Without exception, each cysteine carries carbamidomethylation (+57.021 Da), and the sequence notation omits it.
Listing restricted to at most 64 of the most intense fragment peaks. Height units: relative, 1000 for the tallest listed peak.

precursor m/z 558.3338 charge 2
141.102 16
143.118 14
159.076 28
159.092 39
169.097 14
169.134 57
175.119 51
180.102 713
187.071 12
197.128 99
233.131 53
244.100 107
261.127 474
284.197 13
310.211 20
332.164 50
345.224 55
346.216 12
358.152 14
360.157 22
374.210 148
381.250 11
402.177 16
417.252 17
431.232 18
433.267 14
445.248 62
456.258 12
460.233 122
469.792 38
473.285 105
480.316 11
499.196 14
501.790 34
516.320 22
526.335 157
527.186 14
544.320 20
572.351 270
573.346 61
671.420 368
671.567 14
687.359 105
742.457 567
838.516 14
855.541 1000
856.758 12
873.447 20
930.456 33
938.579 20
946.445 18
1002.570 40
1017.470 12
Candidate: LM[Oxidation]LAVVQGIR 0.99
Chemical formula: C49H90N14O13S; Calculated mass: 1114.6533 Da; Cleavages seen: 8 of 9
Interpreted peaks: y1 175.119 | b2-CH4SO 197.128 | a2 233.131 | b2 261.127 | internal LAV 284.197 | b3-CH4SO 310.211 | internal M[Oxidation]LA 332.164 | y3 345.224 | a3 346.216 | b3 374.210 | b4-CH4SO 381.250 | a4 417.252 | internal M[Oxidation]LAV 431.232 | b4 445.248 | y4-NH3 456.258 | y9-CH4SO++ 469.792 | y4 473.285 | b5-CH4SO 480.316 | y9++ 501.790 | a5 516.320 | prec-CH4SO++ 526.335 | b5 544.320 | y5 572.351 | y6 671.420 | y7 742.457 | y8-NH3 838.516 | y8 855.541 | y9-CH4SO 938.579 | y9 1002.570

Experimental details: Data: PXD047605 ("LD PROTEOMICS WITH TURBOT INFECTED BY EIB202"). The sample was sourced from Scophthalmus maximus. Conditions of this sample: material: liver lipid droplets; time: 48 hours post-injection; treatment: PBS injection (control). The proteins were cleaved with trypsin. Setup: Q Exactive HF, HCD.